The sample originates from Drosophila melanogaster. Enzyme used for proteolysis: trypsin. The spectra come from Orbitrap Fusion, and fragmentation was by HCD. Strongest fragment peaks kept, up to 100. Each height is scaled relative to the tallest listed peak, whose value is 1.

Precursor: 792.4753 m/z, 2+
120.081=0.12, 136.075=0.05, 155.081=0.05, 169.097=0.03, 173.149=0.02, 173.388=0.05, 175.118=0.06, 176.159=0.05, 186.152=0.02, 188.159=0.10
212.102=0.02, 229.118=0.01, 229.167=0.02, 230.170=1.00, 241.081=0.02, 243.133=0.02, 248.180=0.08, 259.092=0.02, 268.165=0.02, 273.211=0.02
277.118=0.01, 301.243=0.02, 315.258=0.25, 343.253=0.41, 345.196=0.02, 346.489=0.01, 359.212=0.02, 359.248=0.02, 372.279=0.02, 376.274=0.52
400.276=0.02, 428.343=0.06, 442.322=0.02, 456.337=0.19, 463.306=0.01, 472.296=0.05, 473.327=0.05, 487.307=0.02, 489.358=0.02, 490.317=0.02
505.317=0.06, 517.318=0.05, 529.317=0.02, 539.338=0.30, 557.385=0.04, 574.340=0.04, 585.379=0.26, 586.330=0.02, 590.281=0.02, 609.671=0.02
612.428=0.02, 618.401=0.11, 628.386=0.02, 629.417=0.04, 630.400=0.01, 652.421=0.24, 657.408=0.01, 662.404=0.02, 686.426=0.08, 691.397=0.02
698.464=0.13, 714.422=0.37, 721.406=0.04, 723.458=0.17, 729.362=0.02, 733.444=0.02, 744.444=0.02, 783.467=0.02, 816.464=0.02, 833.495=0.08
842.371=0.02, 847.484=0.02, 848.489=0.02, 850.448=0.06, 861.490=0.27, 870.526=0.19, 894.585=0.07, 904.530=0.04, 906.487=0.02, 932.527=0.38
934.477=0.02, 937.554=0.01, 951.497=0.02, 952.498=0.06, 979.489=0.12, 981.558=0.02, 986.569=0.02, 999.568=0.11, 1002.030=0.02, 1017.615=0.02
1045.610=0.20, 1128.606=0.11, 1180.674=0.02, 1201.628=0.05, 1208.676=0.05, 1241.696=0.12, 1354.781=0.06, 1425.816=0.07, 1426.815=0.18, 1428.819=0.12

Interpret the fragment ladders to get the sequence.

Precursor m/z 792.4753 at 2+ works out to 1582.936 Da neutral mass.

y series | from C-terminus | start H2O + H+ (19.018):
y1 376.274: +357.256 = K(+229.16)
y2 539.338: +163.064 = Y
y3 652.421: +113.083 = L/I
y4 723.458: +71.037 = A
y5 870.526: +147.068 = F
y6 999.568: +129.042 = E
y7 1128.606: +129.038 = E
y8 1241.696: +113.090 = L/I
Beyond the last y ion, up to the whole peptide (MH+): 342.25 = L/I with the terminal +229.16

b series, read from the N-terminus, starting from a proton (1.007):
b1 343.253: +342.246 = L/I with the terminal +229.16
b2 456.337: +113.084 = L/I
b3 585.379: +129.042 = E
b4 714.422: +129.043 = E
b5 861.490: +147.068 = F
b6 932.527: +71.037 = A
b7 1045.610: +113.083 = L/I
b8 1208.676: +163.066 = Y
From: last b ion; to: whole peptide (MH+ - H2O); difference: 357.26 = K(+229.16)

The matched peptide reads [+229.1629]-LLEEFALYK[+229.1629] and has a calculated mass of 1582.938 Da. Note that the steps do not separate L from I.

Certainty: almost certain
Annotation: 230.170 = intact tag | 376.274 = y1 | 343.253 = b1 | 932.527 = b6 | 714.422 = b4 | 539.338 = y2 | 861.490 = b5 | 585.379 = b3 | 315.258 = a1 | 652.421 = y3 | 1045.610 = b7 | 870.526 = y5 | 456.337 = b2 | 723.458 = y4 | 120.081 = imm. F | 1241.696 = y8 | 1128.606 = y7 | 999.568 = y6 | 833.495 = a5 | 686.426 = a4 | 428.343 = a2 | 136.075 = imm. Y | 1208.676 = b8 | 557.385 = a3 | 904.530 = a6 | 1017.615 = a7 | 259.092 = int(EE) | 243.133 = int(LE) | 1180.674 = a8 | 359.248 = y1-NH3 | 783.467 = precursor-H2O++ | 241.081 = int(EE-H2O) | 981.558 = y6-H2O | 277.118 = int(EF)